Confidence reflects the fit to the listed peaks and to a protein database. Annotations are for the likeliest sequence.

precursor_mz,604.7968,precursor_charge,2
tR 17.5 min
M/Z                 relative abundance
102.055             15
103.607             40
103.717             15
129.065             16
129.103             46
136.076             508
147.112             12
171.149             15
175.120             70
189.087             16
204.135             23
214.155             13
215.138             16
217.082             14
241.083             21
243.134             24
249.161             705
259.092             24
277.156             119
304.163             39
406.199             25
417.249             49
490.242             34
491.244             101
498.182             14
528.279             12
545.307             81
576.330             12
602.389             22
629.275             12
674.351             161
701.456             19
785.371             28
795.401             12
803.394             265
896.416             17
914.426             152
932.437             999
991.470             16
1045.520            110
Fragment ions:
y1: 175.120
y2: 304.163
y3: 417.249
y4: 545.307
y5: 674.351
y6: 803.394
y7: 932.437
y8: 1045.520
b2: 277.156
b3: 406.199
y4-NH3: 528.279
y7-H2O: 914.426
a2: 249.161
int(IE-CO): 215.138
int(EE-H2O): 241.083
int(IE): 243.134
int(EE): 259.092
immonium E: 102.055
immonium Y: 136.076
Assignment: YIEEEQLER - secure, 99%
Modifications: none
Precursor error: +5.8 ppm
Backbone bonds with an ion: 8 of 8
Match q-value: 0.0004

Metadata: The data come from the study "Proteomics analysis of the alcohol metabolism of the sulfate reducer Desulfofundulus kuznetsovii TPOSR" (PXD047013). Organism of origin: Desulfofundulus sp. TPOSR. Proteolysis was carried out with trypsin. Instrument: Orbitrap Exploris 480, HCD.